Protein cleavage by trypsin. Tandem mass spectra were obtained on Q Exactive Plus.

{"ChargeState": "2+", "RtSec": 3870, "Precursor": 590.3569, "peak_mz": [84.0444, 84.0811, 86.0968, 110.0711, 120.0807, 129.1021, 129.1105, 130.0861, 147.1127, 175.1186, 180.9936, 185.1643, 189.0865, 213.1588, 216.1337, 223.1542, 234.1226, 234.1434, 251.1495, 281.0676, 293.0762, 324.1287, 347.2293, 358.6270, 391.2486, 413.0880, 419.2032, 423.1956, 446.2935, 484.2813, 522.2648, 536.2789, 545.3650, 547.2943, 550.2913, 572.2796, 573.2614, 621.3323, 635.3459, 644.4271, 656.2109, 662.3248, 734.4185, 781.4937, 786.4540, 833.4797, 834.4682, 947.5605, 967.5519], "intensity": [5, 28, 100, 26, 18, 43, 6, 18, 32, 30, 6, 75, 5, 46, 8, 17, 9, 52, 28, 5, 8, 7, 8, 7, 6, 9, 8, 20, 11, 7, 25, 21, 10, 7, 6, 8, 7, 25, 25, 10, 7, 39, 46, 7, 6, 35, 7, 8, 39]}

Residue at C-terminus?
K, that is, lysine.

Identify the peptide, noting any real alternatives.
LVADHVVVISK (very strong, 99%)

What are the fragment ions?
immonium K-NH3 84.0811
immonium L/I 86.0968
immonium H 110.0711
y1-H2O 129.1021
y1-NH3 130.0861
y1 147.1127
a2 185.1643
b2 213.1588
y2-H2O 216.1337
y2 234.1434
internal ADH 324.1287
y3 347.2293
y7^2 391.2486
internal VADH 423.1956
y4 446.2935
y9^2 484.2813
b5 536.2789
y5 545.3650
b6 635.3459
y6 644.4271
b7 734.4185
y7 781.4937
b8 833.4797
y9 967.5519

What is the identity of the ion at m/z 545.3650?
m/z 545.3650 corresponds to y5, i.e. the last 5 residues (VVISK), charge 1+.

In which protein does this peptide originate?
Heat shock protein 90, putative (PBANKA_0805700, A0A509ANB9), residues 129 to 139.